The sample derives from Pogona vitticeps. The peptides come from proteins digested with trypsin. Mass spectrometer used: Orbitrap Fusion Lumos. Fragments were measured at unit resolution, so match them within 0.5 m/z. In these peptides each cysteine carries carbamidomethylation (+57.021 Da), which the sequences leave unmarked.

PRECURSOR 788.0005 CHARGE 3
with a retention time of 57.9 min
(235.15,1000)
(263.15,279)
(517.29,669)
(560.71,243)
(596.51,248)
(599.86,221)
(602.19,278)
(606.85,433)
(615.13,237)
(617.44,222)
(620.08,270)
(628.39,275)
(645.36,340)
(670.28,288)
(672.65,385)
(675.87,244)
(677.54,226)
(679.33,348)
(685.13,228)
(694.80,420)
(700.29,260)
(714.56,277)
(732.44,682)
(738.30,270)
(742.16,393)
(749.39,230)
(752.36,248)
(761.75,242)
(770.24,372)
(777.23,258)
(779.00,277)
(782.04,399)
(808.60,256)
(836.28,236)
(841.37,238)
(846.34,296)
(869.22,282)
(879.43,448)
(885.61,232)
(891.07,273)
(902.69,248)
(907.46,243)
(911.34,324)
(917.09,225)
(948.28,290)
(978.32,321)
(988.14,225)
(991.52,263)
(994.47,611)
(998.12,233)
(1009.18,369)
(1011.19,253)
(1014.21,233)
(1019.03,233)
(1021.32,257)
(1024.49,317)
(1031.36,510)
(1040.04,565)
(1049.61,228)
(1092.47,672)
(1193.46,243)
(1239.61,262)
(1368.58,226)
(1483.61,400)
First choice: SGFERPGDMDFEDFSQPMNR, fairly high
Modifications: none | Calculated monoisotopic mass: 2360.9790 Da | Mass error: +0.3 ppm | Explained intensity: 28% | Cleavages seen: 8 of 19 | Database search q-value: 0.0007 | Protein match: Cdc42-interacting protein 4 isoform X1 (TRIP10, A0ABM5FQG9) | Location: 286-305 | Organism: Pogona vitticeps | Observed mass: 2360.980 Da
Peak labels:
ion	m/z
y4	517.29
y5 +Q	645.36
y6 +S	732.44
y7 +F	879.43
y8 +D	994.47
b8	846.34
b10 +MD	1092.47
b11 +F	1239.61
b12 +E	1368.58
b13 +D	1483.61
b13++	742.16
y5-NH3	628.39
b12-H2O++	675.87
prec-H2O+++	782.04